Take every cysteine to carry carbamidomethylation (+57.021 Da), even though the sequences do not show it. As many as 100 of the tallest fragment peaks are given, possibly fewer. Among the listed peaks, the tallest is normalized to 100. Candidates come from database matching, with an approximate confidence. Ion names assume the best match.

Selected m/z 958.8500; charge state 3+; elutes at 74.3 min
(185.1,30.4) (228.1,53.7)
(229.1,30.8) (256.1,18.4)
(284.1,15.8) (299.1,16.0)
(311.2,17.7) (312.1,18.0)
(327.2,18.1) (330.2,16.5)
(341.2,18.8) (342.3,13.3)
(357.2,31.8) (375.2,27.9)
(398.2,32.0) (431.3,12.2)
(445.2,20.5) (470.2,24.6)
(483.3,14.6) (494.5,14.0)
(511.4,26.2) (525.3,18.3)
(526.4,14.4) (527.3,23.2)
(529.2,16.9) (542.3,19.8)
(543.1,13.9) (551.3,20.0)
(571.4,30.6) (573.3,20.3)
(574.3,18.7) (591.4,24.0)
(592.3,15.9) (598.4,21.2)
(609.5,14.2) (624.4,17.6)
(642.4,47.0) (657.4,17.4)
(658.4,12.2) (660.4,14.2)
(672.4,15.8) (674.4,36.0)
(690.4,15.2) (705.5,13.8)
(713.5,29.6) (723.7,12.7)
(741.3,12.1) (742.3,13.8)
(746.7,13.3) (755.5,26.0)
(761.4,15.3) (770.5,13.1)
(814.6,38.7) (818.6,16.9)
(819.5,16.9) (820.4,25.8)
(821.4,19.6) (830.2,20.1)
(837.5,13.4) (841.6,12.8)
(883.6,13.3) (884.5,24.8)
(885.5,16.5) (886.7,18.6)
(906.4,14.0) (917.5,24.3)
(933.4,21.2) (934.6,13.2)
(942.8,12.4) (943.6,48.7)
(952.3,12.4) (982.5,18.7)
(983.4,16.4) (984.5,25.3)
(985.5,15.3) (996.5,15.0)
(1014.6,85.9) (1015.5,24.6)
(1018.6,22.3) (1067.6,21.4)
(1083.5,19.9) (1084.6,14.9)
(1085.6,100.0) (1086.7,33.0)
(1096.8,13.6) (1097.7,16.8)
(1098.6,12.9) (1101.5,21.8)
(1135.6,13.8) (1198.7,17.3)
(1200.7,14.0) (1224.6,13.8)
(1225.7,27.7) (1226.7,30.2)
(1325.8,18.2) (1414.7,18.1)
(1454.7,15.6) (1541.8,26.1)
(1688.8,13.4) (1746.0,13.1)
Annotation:
m/z 256.1: y2+ +TK[Label:13C(6)15N(2)]
m/z 357.2: y3+ +T
m/z 470.2: y4+ +L
m/z 571.4: y5+ +T
m/z 642.4: y6+ +A
m/z 713.5: y7+ +A
m/z 814.6: y8+ +T
m/z 943.6: y9+ +E
m/z 1014.6: y10+ +A
m/z 1085.6: y11+ +A
m/z 1198.7: y12+ +L
m/z 1414.7: y14+ +DT
m/z 341.2: b3+ +VIQ
m/z 398.2: b4+ +G
m/z 511.4: b5+ +L
m/z 674.4: b6+ +Y
m/z 761.4: b7+ +S
m/z 818.6: b8+ +G
m/z 917.5: b9+ +V
m/z 1018.6: b10+ +T
m/z 624.4: y6-H2O+
m/z 1067.6: y11-H2O+
m/z 657.4: b6-NH3+
m/z 1200.7: b12-H2O+
m/z 886.7: b17-H2O++
m/z 185.1: a2+
m/z 1015.5: y10+ isotope
m/z 1086.7: y11+ isotope
Interpretation: VIQGLYSGVTTVELDTLAAETAATLTTK[Label:13C(6)15N(2)]
Match confidence: 99%
Formula: C120[13C]6H212N28[15N]2O45
Intensity explained: 40%
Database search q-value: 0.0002
Species: Homo sapiens
Precursor neutral mass: 2873.528 Da
Order not fixed by the main ion series: V1-Q3, T11-L14, D15-T16, T27-K28

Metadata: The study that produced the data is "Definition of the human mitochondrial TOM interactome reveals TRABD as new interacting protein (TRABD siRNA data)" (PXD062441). Organism: Homo sapiens. Sample conditions: strain: HEK293 Flp-In T-REx; material: whole cell lysate; medium: SILAC DMEM high glucose with 10% dialyzed FBS; time: 72 h after siRNA transfection; silac mix: TRABD siRNA versus non-targeting siRNA. For digestion, trypsin was used. Instrument: Orbitrap Ascend; fragmentation: HCD. MS2 resolution: low (0.5 m/z tolerance).